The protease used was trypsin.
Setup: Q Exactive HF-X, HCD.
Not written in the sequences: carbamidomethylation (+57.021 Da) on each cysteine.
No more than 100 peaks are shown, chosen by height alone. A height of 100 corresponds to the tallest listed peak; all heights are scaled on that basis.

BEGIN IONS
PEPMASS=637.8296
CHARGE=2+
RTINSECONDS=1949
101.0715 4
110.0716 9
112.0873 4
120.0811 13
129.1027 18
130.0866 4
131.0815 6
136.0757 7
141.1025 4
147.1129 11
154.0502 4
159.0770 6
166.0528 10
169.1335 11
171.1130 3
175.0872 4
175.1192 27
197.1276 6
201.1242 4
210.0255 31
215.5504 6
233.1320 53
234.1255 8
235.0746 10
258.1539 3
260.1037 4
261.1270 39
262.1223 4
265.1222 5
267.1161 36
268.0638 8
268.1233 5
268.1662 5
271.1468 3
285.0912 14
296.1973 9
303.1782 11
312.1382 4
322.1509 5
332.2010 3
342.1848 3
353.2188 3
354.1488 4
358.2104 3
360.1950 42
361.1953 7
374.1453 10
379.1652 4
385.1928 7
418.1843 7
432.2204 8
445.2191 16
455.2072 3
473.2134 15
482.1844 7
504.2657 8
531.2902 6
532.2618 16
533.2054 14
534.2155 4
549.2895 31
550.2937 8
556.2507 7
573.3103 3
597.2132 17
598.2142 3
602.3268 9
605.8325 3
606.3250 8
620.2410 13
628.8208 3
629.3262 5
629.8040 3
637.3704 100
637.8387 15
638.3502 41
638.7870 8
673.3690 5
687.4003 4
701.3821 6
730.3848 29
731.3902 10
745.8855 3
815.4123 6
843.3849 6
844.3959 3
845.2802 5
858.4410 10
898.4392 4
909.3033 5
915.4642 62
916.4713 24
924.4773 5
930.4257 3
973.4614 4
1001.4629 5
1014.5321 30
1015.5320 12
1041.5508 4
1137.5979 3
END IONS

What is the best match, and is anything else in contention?
  M[+15.9949]LVGQGAAVEQR, 0.99

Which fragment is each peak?
175.12	y1
303.18	y2
432.22	y3
531.29	y4
602.33	y5
673.37	y6
730.38	y7
858.44	y8
915.46	y9
1014.53	y10
261.13	b2
360.20	b3
898.44	y9-NH3
197.13	b2-CH4SO
296.20	b3-CH4SO
342.18	b3-H2O
353.22	b4-CH4SO
233.13	a2
332.20	a3
605.83	precursor-CH4SO 2+
628.82	precursor-H2O 2+
101.07	imm Q
112.09	imm R-NH3
361.20	b3 isotope
731.39	y7 isotope
916.47	y9 isotope
1015.53	y10 isotope

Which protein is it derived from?
Uncharacterized protein (Esi_0183_0067, D7FP01), residues 105 to 116.

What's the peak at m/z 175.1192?
The ion y1 gives the peak at m/z 175.1192; it corresponds to the last residue (R), charge 1+.

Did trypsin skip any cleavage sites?
Missed sites: 0.

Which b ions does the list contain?
b2 and b3.